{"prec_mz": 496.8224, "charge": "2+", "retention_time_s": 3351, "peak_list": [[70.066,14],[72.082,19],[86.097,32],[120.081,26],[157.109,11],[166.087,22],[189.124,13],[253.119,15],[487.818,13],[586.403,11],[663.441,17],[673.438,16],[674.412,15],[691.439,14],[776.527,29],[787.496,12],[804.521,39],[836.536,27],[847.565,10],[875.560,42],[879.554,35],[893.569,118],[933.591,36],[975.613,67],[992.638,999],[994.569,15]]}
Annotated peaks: {"y2 +AV": 189.124, "y8": 836.536, "b6": 691.439, "b7 +I": 804.521, "b8 +A": 875.560, "b6-NH3": 674.412, "b7-NH3": 787.496, "a6": 663.441, "a7": 776.527, "a8": 847.565, "p-H2O 2+": 487.818, "p": 992.638, "imm. P": 70.066, "imm. V": 72.082, "imm. L/I": 86.097}
First choice: RPRAPIIAV
Chance of being right: 99%
Close rivals: -
Mods: none
Theoretical neutral mass: 991.6291 Da
Precursor mass error: +1.2 ppm
Intensity explained: 78%
Bond coverage: 4 of 8
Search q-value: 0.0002
From protein: Pyruvate kinase PKM (PKM, P14618)
Residues: 445-453
Order not shown by the fragments: P2-I6

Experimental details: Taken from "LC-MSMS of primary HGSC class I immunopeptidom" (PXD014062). Species sampled: Homo sapiens. Survey of the MHC class I immunopeptidome of primary high-grade serous ovarian cancer tumors to find tumor-specific antigens, including those from non-exonic and aberrantly expressed sequences. Each tumor was analysed separately, with some tumors injected twice; there are no treatment or control groups. Tumor homogenized in CHAPS lysis buffer; MHC class I peptides immunoprecipitated with W6/32 antibody beads, dried; nano-LC C18 56-min gradient on Q Exactive HF, data-dependent top-20 MS/MS. The sample: material: ovarian tumor tissue; clinical group: high-grade serous ovarian carcinoma; extract: MHC class I immunoprecipitated peptides (W6/32). The workflow contained no protease digestion step. Note that the instrument was Q Exactive HF.